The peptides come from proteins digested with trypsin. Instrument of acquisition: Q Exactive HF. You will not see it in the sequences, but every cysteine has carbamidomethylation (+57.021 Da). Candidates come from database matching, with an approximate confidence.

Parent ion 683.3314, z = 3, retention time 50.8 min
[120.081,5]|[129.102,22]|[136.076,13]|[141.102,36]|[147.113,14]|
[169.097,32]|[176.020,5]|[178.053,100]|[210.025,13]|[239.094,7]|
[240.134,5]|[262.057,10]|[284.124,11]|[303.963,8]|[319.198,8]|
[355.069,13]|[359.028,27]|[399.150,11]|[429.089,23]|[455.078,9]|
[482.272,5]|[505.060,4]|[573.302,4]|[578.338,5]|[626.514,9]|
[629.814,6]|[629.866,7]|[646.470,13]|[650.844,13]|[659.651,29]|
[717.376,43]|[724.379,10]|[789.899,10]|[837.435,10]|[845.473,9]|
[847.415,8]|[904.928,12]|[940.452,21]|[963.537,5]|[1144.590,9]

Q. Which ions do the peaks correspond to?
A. immonium F 120.081 | y_1-H2O 129.102 | a_2 141.102 | y_1 147.113 | b_2 169.097 | b_3 240.134 | int(PAD) 284.124 | y_3 319.198 | int(PADD) 399.150 | y_13++ 650.844 | y_19+++ 659.651 | y_7 717.376 | y_14++ 724.379 | y_15++ 789.899 | y_8 845.473 | y_16++ 847.415 | y_17++ 904.928 | y_18++ 940.452 | y_11 1144.590

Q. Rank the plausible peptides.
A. APADDMFGVGNQKPTAETAK (very strong, 99%)